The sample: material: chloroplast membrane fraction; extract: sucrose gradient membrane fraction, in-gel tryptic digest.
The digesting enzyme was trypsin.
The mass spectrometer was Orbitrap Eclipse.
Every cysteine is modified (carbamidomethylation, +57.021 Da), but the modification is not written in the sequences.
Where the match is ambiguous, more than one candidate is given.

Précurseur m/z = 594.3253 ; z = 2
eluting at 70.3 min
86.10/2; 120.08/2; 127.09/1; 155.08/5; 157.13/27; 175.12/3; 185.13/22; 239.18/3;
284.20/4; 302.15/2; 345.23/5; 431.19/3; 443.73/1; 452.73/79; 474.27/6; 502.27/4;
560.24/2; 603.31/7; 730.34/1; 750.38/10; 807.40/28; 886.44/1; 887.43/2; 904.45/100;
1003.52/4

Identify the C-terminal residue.
R = arginine.

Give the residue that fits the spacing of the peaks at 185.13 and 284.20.
The residue mass of valine (V) is 99.07, which matches the gap of 99.07.

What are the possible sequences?
ALVPGFEEGIR [confident]

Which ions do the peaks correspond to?
y8 = 904.45; y8++ = 452.73; y7 = 807.40; a2 = 157.13; b2 = 185.13; y6 = 750.38; y5 = 603.31; y4 = 474.27; y3 = 345.23; int PG = 155.08; y9++ = 502.27; b3 = 284.20; y9 = 1003.52; y1 = 175.12; int PGFE = 431.19; immonium L/I = 86.10; y8-NH3 = 887.43; int PGF = 302.15; immonium F = 120.08; int PGFEE = 560.24; y8-H2O++ = 443.73; y8-H2O = 886.44; int PG-CO = 127.09

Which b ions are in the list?
b2 and b3.

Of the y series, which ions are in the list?
y1, y3, y4, y5, y6, y7, y8 and y9.

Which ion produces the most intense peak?
The peak at m/z 904.45 belongs to y8, i.e. the last 8 residues (PGFEEGIR), charge 1+.